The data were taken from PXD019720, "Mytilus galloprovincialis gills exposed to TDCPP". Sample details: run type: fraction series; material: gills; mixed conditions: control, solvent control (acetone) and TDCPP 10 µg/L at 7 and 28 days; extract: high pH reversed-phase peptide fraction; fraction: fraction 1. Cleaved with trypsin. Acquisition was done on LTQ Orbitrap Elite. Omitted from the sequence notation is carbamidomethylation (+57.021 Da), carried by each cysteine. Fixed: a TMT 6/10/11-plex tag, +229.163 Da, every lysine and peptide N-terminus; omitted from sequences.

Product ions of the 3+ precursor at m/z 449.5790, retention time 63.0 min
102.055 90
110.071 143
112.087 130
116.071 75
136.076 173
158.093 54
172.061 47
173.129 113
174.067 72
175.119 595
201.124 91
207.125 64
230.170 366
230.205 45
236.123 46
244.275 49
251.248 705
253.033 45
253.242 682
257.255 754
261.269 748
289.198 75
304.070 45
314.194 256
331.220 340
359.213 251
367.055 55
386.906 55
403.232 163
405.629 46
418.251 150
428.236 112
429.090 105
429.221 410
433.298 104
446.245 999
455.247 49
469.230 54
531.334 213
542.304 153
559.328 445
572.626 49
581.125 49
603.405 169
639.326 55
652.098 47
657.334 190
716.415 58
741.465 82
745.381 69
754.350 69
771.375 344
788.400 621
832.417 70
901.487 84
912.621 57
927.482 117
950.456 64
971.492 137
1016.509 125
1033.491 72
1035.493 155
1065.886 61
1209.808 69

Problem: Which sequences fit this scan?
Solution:
- ESLNDLDRR (prob. 99%)

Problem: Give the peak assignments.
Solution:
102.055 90 immonium E
110.071 143 n/a
112.087 130 immonium R-NH3
116.071 75 n/a
136.076 173 n/a
158.093 54 y(1)-NH3
172.061 47 n/a
173.129 113 int(SL-CO)
174.067 72 n/a
175.119 595 y(1)
201.124 91 int(SL)
207.125 64 n/a
230.170 366 whole tag
230.205 45 n/a
236.123 46 n/a
244.275 49 n/a
251.248 705 n/a
253.033 45 n/a
253.242 682 n/a
257.255 754 n/a
261.269 748 n/a
289.198 75 n/a
304.070 45 n/a
314.194 256 y(2)-NH3
331.220 340 y(2)
359.213 251 b(1)
367.055 55 n/a
386.906 55 n/a
403.232 163 n/a
405.629 46 n/a
418.251 150 a(2)
428.236 112 b(2)-H2O
429.090 105 n/a
429.221 410 y(3)-NH3
433.298 104 n/a
446.245 999 b(2)
455.247 49 n/a
469.230 54 n/a
531.334 213 a(3)
542.304 153 y(4)-NH3
559.328 445 b(3)
572.626 49 n/a
581.125 49 n/a
603.405 169 n/a
639.326 55 n/a
652.098 47 n/a
657.334 190 y(5)-NH3
716.415 58 n/a
741.465 82 n/a
745.381 69 n/a
754.350 69 n/a
771.375 344 b(5)-NH3
788.400 621 b(5)
832.417 70 n/a
901.487 84 b(6)
912.621 57 n/a
927.482 117 n/a
950.456 64 n/a
971.492 137 y(8)-NH3
1016.509 125 b(7)
1033.491 72 n/a
1035.493 155 n/a
1065.886 61 n/a
1209.808 69 n/a

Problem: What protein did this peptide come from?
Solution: Dystonin (MGAL_10B005240, A0A8B6H9N8), residues 2273 to 2281.

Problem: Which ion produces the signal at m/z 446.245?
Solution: m/z 446.245 is identified as b(2), representing the first 2 residues (ES), charge 1+.

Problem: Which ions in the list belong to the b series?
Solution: b1, b2, b3, b5, b6 and b7.